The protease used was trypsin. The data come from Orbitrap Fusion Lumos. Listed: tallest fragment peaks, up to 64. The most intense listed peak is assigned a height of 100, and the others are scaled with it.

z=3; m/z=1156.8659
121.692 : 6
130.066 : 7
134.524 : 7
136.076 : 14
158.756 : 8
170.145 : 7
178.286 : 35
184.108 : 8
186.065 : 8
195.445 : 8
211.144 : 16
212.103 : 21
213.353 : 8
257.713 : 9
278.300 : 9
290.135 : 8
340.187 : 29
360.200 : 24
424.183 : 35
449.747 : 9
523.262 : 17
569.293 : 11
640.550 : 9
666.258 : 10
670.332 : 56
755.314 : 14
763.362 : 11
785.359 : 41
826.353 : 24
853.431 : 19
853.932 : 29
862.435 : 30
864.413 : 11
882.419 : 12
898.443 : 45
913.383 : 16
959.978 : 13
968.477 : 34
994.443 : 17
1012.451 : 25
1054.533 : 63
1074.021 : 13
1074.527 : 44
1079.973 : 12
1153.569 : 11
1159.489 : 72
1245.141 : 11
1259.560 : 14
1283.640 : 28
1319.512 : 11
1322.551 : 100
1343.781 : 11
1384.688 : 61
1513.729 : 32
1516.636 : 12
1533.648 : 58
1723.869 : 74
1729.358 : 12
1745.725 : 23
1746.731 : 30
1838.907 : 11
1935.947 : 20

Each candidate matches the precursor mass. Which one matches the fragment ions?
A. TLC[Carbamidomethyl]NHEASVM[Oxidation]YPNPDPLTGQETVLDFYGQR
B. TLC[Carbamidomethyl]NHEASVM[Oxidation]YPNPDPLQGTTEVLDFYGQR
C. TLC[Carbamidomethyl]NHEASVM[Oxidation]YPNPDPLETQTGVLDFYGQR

Candidate C.

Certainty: confident
Peak identities:
1322.551 b11
1723.869 y15
1159.489 b10
1054.533 y9
1384.688 y12
1533.648 b13
670.332 y5
898.443 y7
785.359 y6
424.183 PNPD internal
968.477 y17 2+
1513.729 y13
1746.731 b15 iso1
862.435 y15 2+
340.187 PLE internal
853.932 y15-NH3 2+
1283.640 y11
1012.451 b9
360.200 y3
826.353 b7
1745.725 b15
212.103 PN internal
1935.947 y17
853.431 y15-H2O 2+
523.262 y4
994.443 b9-H2O
913.383 b8
211.144 PL internal
136.076 Y immonium
755.314 b6
1074.021 y19 2+
1838.907 y16
569.293 y10-H2O 2+
184.108 PN-CO internal